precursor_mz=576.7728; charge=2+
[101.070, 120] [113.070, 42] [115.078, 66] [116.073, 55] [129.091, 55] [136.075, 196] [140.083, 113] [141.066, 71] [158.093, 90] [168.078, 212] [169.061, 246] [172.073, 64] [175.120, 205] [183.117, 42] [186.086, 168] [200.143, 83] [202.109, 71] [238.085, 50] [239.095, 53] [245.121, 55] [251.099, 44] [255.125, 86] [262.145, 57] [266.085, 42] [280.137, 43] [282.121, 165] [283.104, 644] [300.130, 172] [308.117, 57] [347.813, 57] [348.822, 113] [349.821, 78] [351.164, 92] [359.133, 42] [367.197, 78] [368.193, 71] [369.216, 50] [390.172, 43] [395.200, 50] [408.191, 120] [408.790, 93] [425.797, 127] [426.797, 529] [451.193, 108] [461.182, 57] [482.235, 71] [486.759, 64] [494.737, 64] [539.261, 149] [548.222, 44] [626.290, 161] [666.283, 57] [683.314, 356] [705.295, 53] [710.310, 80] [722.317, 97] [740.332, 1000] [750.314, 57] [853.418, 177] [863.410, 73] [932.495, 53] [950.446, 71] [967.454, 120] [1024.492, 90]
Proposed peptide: QGNLGGSGGYSR 99%
Modifications: none
Calculated monoisotopic mass: 1151.5319 Da
Mass error: -0.8 ppm
Matched intensity: 62%
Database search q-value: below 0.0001
Organism: Corynebacterium glutamicum
Observed mass: 1151.531 Da
Order not shown by the fragments: G9-S11
Ions assigned:
- 175.120: y1
- 482.235: y4
- 539.261: y5
- 626.290: y6
- 683.314: y7
- 740.332: y8
- 853.418: y9
- 967.454: y10
- 1024.492: y11
- 186.086: b2
- 300.130: b3
- 245.121: y2-NH3
- 408.191: y3-NH3
- 666.283: y7-NH3
- 722.317: y8-H2O
- 950.446: y10-NH3
- 168.078: b2-H2O
- 169.061: b2-NH3
- 282.121: b3-H2O
- 283.104: b3-NH3
- 395.200: b4-H2O
- 710.310: b9-H2O
- 101.070: a1
- 158.093: a2
- 172.073: int. GN
- 136.075: Y immonium

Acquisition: The origin of the sample is Corynebacterium glutamicum ATCC 13032. Cells disrupted by bead beating; soluble proteins digested in solution with trypsin; ultrafiltered through a 10 kDa filter; nanoLC-MS/MS shotgun (DDA) and SWATH-MS on a TripleTOF 6600. Conditions of this sample: strain: ATCC 13032; genotype: wild type; material: cells; medium: glucose minimal medium; time: late exponential phase; treatment: regular iron; dose: 36 µM iron. Protein digestion was performed with trypsin. Data were collected on TripleTOF 6600.